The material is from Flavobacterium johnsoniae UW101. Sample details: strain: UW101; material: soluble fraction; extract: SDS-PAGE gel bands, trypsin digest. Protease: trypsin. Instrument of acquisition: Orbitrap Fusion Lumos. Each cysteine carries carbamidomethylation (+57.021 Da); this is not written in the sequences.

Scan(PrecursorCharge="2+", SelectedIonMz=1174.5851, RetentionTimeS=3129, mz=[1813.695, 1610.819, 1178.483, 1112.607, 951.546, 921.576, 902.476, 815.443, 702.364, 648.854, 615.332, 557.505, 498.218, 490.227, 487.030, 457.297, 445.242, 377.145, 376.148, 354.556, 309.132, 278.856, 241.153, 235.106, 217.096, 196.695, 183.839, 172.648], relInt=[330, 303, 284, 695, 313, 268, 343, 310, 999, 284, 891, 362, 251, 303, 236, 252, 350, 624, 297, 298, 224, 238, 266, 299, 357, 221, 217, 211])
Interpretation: DFNLANEGIDFPLSISPEELK - 90%
Modifications: none
Error: -1.2 ppm
Cleavages seen: 7 of 20
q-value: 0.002
From protein: Uncharacterized protein (Fjoh_1258, A5FKI4)
Precursor neutral mass: 2347.156 Da
Annotated peaks:
702.364  y6
615.332  y5
1112.607  y10
377.145  b3
445.242  int. FPLS
902.476  y8
815.443  y7
490.227  b4
235.106  a2